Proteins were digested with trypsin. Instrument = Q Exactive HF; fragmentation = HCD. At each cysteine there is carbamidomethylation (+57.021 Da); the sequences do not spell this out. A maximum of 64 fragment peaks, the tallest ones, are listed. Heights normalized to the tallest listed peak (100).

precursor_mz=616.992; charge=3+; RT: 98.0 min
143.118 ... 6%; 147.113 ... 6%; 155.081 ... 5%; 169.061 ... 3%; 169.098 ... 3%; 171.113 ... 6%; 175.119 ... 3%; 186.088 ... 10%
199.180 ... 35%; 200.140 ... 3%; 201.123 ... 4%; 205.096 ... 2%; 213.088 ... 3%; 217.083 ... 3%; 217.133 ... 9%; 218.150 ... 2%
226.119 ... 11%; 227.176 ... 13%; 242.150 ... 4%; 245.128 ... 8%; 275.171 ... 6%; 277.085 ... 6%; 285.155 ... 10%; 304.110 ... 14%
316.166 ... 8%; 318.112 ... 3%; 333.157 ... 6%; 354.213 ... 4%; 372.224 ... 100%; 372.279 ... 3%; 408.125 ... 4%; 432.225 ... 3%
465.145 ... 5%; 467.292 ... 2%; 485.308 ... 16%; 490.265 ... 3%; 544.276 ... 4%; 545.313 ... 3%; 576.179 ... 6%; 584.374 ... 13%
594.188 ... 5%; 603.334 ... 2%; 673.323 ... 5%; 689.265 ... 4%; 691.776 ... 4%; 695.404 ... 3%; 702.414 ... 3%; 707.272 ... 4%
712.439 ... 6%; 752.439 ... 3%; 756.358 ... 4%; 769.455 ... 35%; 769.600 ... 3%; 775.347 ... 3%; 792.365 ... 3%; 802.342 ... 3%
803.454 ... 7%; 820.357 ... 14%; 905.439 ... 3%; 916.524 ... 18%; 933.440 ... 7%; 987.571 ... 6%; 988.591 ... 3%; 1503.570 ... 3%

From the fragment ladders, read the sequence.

The precursor is at m/z 616.992, its charge is 3+, and its neutral mass is 1847.954 Da.

Stepping through the y ions from the C-terminus, beginning from water plus a proton (19.018):
y1 147.113: +128.095 = K
y2 218.150: +71.037 = A
y3 275.171: +57.021 = G
y4 372.224: +97.053 = P
y5 485.308: +113.084 = L/I
y6 584.374: +99.066 = V
y7 712.439: +128.065 = Q
y8 769.455: +57.016 = G
y9 916.524: +147.069 = F
Beyond the last y ion, up to the whole peptide (MH+): 932.44 = residues not identified by this step

Reading from the N-terminal end, the b series starts at a proton (1.007):
b2 227.176: +226.169 = perhaps L/I + L/I
b(n) 544.276: +317.100 = a gap that could be M + W
b(n) 673.323: +129.047 = E
b(n) 820.357: +147.034 = M(+15.99)
b(n) 933.440: +113.083 = L/I

Combined: [gap 226.169][gap 317.100]EM(ox)LFGQVLPGAK. These steps give only the mass of each gap. Any L could be I.

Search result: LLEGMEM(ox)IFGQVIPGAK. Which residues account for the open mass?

226.169 Da is LL, whose residues add up to 226.168.
317.100 Da is EGM, whose residues add up to 317.105.
The peptide's calculated mass is 1847.953 Da.

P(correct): 98%
Assigned peaks: 147.11 y_1+ | 155.08 int PG | 186.09 int GQ | 199.18 a_2+ | 200.14 y_2-H2O+ | 201.12 y_2-NH3+ | 205.10 int FG | 218.15 y_2+ | 226.12 int PGA | 227.18 b_2+ | 275.17 y_3+ | 277.09 int EM(ox) | 285.16 int GQV | 318.11 int EGM | 333.16 int FGQ | 354.21 y_4-H2O+ | 372.22 y_4+ | 408.13 int MEM(ox) | 432.23 int FGQV | 465.15 int GMEM(ox) | 485.31 y_5+ | 544.28 b_5+ | 584.37 y_6+ | 673.32 b_6+ | 695.40 y_7-NH3+ | 712.44 y_7+ | 756.36 b_7-CH4SO+ | 769.46 y_8+ | 792.37 a_7+ | 802.34 b_7-H2O+ | 820.36 b_7+ | 916.52 y_9+ | 933.44 b_8+